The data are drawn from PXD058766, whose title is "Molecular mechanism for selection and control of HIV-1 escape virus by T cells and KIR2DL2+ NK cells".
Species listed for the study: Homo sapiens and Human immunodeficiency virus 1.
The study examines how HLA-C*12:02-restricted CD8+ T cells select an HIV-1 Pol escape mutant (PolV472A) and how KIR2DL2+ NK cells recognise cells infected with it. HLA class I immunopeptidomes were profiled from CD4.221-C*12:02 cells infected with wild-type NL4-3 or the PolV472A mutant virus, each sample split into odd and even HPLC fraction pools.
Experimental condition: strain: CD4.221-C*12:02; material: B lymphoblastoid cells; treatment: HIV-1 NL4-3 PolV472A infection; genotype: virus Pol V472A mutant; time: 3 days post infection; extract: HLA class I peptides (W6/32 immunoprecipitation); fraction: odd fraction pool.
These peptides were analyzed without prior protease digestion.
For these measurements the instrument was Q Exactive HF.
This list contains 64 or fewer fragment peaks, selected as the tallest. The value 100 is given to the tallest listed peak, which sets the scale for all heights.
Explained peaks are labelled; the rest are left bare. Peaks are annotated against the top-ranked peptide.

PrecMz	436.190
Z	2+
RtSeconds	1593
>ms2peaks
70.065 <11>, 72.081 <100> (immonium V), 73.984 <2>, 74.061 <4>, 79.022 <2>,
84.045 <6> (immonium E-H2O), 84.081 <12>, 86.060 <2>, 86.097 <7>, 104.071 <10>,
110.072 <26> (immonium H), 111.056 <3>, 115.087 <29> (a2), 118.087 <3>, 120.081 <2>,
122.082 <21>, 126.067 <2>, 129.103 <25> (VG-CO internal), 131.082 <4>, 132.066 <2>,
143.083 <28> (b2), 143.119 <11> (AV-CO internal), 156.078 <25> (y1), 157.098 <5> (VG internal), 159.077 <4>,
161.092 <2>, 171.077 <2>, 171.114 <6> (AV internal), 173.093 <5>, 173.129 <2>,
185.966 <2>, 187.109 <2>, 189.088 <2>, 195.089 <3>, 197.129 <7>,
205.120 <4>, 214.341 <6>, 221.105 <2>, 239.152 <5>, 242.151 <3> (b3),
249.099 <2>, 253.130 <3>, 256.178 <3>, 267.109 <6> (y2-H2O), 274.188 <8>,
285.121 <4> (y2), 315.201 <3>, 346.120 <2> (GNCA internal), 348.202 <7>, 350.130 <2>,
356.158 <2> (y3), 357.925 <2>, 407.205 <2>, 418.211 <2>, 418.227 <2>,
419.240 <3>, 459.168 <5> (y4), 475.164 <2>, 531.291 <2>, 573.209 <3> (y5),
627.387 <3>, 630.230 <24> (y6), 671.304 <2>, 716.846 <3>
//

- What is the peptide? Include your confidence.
  AAVGNCAEH
Confidence: 0.99

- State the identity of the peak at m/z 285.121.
  It is y2 at m/z 285.121: the last 2 residues (EH), charge 1+.